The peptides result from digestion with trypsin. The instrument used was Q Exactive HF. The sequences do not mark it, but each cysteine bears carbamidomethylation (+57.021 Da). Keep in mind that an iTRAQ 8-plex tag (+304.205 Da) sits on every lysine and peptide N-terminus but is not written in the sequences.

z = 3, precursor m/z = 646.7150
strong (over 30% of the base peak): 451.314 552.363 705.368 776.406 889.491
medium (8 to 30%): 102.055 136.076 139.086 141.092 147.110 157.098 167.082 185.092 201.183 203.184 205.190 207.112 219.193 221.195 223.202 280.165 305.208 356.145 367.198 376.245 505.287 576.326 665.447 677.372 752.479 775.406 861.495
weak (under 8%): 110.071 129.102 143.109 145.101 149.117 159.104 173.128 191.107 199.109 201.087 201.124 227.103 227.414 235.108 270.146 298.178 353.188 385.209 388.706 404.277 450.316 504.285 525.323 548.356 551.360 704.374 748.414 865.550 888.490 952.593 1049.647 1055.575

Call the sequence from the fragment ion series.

The 3+ precursor at m/z 646.7150 corresponds to a neutral mass of 1937.123 Da.

The y-ion series, read from the C-terminus, with a start of 19.018 (water plus a proton):
y1 451.314: +432.296 = K(+304.21)
y2 552.363: +101.049 = T
y3 665.447: +113.084 = L/I
y4 752.479: +87.032 = S
y6 952.593: +200.114 = a mass that would fit L/I + S, or T + V
y7 1049.647: +97.054 = P
Whole peptide (MH+) minus the last y ion: 888.48 = a stretch of undetermined residues

Series: b; read from: N-terminus; start: a proton (1.007):
b1 376.245: +375.238 = A with the terminal +304.21
b2 505.287: +129.042 = E
b3 576.326: +71.039 = A
b4 705.368: +129.042 = E
b5 776.406: +71.038 = A
b6 889.491: +113.085 = L/I

The steps fix AEAEALP<200.114>SLTK, where a mass stands for residues that they leave open. Mass does not tell L from I, so L stands for either.

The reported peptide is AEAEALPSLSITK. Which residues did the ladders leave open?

SL accounts for the 200.114 gap (calc. 200.116).
Its calculated mass is 1937.129 Da, and the precursor gives 1937.123.

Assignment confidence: 99%
Fragment annotation:
451.314  y1
552.363  y2
665.447  y3
752.479  y4
952.593  y6
1049.647  y7
525.323  y7 2+
376.245  b1
505.287  b2
576.326  b3
705.368  b4
776.406  b5
889.491  b6
677.372  a4
748.414  a5
861.495  a6
157.098  internal-PS-CO
167.082  internal-PS-H2O
173.128  internal-SL-CO
185.092  internal-PS
201.087  internal-EA
201.124  internal-SL
385.209  internal-AEAL
102.055  Imm-E
305.208  whole tag